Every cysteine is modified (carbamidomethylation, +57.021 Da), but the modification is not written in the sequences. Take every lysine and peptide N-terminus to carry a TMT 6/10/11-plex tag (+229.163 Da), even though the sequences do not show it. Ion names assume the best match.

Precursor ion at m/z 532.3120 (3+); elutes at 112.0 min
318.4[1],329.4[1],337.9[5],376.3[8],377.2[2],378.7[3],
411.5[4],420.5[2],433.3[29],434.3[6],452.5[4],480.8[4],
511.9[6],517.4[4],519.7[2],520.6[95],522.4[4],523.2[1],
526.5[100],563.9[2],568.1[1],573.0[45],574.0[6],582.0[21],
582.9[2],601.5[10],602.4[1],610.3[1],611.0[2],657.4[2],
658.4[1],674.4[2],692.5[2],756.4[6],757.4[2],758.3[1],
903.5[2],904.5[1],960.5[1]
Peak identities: 376.3 [y1]; 433.3 [y2]; 692.5 [y5]; 657.4 [b4]; 756.4 [b5]; 378.7 [b5 2+]; 903.5 [b6]; 452.5 [b6 2+]; 960.5 [b7]; 480.8 [b7 2+]; 582.0 [b9 2+]; 517.4 [y3-NH3]; 674.4 [y5-H2O]; 337.9 [y5-H2O 2+]; 522.4 [b8-H2O 2+]; 573.0 [b9-H2O 2+]; 601.5 [b10-H2O 2+]; 526.5 [precursor-H2O 3+]; 377.2 [y1 13C]; 434.3 [y2 13C]; 757.4 [b5 13C]; 904.5 [b6 13C]
ID: LGEQVFGTTGK (99%)
PTMs: only the fixed ones
Elemental formula: C66[13C]8H121N15[15N]2O21
Theoretical neutral mass: 1593.9132 Da
Error: +0.6 ppm
Intensity explained: 67%
Bonds covered: 6 of 10
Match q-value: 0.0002
Source protein: Sodium-coupled neutral amino acid symporter 1 (SLC38A1, Q9H2H9)
Protein positions: 137-147

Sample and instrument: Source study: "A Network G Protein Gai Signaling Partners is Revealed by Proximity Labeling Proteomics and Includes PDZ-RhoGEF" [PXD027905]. Origin (species): Homo sapiens. Digestion enzyme: trypsin. Setup: Orbitrap Fusion, CID. The fragment scans are low resolution (about ±0.5 m/z).